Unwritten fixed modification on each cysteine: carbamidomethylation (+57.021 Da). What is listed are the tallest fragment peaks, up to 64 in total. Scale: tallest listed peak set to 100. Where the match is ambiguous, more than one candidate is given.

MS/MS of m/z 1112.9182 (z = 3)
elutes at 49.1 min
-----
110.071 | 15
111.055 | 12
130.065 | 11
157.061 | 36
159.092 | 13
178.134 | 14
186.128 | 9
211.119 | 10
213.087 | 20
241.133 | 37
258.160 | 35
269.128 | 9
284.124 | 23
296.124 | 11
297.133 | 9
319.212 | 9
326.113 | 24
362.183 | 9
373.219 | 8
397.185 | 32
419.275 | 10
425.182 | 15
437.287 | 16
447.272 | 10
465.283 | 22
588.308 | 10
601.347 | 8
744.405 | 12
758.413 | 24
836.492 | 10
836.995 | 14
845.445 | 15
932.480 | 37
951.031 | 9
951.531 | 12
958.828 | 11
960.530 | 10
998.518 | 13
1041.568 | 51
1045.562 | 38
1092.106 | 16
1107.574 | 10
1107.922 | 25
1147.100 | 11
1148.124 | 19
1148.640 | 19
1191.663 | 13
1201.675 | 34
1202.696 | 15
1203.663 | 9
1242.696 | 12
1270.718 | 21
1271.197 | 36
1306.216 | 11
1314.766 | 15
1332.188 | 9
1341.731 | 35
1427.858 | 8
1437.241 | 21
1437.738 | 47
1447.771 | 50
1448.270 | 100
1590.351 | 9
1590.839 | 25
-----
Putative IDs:
* [Acetyl]-DWVPDAAGTSLYVRPVLIGNEPSLGVSQPTR - 0.90
Molecular formula: C149H234N40O47; Theoretical neutral mass: 3335.7150 Da; Explained intensity: 44%; Source protein: Branched-chain-amino-acid aminotransferase, mitochondrial (BCAT2, O15382); Protein's organism: Homo sapiens
What each peak is:
-----
110.071 | 15 [n/a]
111.055 | 12 [n/a]
130.065 | 11 [n/a]
157.061 | 36 [n/a]
159.092 | 13 [immonium W]
178.134 | 14 [n/a]
186.128 | 9 [n/a]
211.119 | 10 [n/a]
213.087 | 20 [n/a]
241.133 | 37 [n/a]
258.160 | 35 [y2-H2O]
269.128 | 9 [n/a]
284.124 | 23 [internal PDA]
296.124 | 11 [n/a]
297.133 | 9 [n/a]
319.212 | 9 [n/a]
326.113 | 24 [b2-H2O]
362.183 | 9 [n/a]
373.219 | 8 [y3]
397.185 | 32 [n/a]
419.275 | 10 [n/a]
425.182 | 15 [b3-H2O]
437.287 | 16 [n/a]
447.272 | 10 [n/a]
465.283 | 22 [n/a]
588.308 | 10 [y5]
601.347 | 8 [n/a]
744.405 | 12 [y7]
758.413 | 24 [n/a]
836.492 | 10 [n/a]
836.995 | 14 [n/a]
845.445 | 15 [n/a]
932.480 | 37 [n/a]
951.031 | 9 [n/a]
951.531 | 12 [y18-H2O²⁺]
958.828 | 11 [n/a]
960.530 | 10 [y18²⁺]
998.518 | 13 [b18²⁺]
1041.568 | 51 [y10]
1045.562 | 38 [n/a]
1092.106 | 16 [n/a]
1107.574 | 10 [n/a]
1107.922 | 25 [n/a]
1147.100 | 11 [n/a]
1148.124 | 19 [y21²⁺]
1148.640 | 19 [n/a]
1191.663 | 13 [y22²⁺]
1201.675 | 34 [n/a]
1202.696 | 15 [n/a]
1203.663 | 9 [n/a]
1242.696 | 12 [n/a]
1270.718 | 21 [y24²⁺]
1271.197 | 36 [n/a]
1306.216 | 11 [y25²⁺]
1314.766 | 15 [n/a]
1332.188 | 9 [n/a]
1341.731 | 35 [y26²⁺]
1427.858 | 8 [n/a]
1437.241 | 21 [n/a]
1437.738 | 47 [y14-NH3]
1447.771 | 50 [y28²⁺]
1448.270 | 100 [y28²⁺ 13C]
1590.351 | 9 [y30²⁺]
1590.839 | 25 [y30²⁺ 13C]
-----

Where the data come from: The sample under study is from Homo sapiens. Cleaved with trypsin. Fragmentation used: HCD.